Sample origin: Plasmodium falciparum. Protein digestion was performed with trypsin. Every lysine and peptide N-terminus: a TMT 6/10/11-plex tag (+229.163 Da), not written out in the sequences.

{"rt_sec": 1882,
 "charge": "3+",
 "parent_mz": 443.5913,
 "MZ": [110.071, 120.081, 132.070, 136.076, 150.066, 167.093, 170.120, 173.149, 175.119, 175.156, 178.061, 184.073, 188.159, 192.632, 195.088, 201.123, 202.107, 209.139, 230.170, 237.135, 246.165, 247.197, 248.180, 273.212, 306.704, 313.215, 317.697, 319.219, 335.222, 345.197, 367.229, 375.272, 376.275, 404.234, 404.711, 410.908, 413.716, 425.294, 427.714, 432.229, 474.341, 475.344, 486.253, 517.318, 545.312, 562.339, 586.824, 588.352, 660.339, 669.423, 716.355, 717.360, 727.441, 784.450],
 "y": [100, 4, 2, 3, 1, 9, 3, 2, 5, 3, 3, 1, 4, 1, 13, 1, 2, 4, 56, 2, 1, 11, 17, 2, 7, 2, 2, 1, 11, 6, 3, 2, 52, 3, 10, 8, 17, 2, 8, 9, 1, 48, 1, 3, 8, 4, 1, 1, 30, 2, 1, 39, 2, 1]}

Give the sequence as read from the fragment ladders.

Precursor at m/z 443.5913 and 3+, hence neutral mass 1327.752 Da.

y series read C-terminus first; origin at water plus a proton (19.018):
y1 376.275: +357.257 = K(+229.16)
y2 475.344: +99.069 = V
y4 669.423: +194.079 = perhaps G + H (order unknown)
y5 784.450: +115.027 = D
The gap from the last y ion to the whole peptide (MH+) is 544.31, which corresponds to an open gap

The b ladder begins at 1.007 (a proton) and is read from the N-terminus:
b1 345.197: +344.190 = D with the terminal +229.16
b2 432.229: +87.032 = S
b3 545.312: +113.083 = L/I
b4 660.339: +115.027 = D
b5 717.360: +57.021 = G
Final b -> MH+ less water: 593.39 = an open gap

Between the cleavages of b 717.360 and y 475.344, by the precursor mass: 137.06 = H

This spectrum was matched to DSLDGHVK, which has a computed mass of 1327.750 Da. The masses do not tell L from I, so that choice is not read from the ladders.

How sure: 0.99
Peaks accounted for: 110.071 (immonium H) | 167.093 (internal-GH-CO) | 195.088 (internal-GH) | 201.123 (internal-SL) | 209.139 (internal-HV-CO) | 230.170 (cleaved tag) | 237.135 (internal-HV) | 306.704 (y3++) | 345.197 (b1) | 376.275 (y1) | 404.234 (a2) | 427.714 (b6++) | 432.229 (b2) | 475.344 (y2) | 517.318 (a3) | 545.312 (b3) | 660.339 (b4) | 669.423 (y4) | 717.360 (b5) | 784.450 (y5)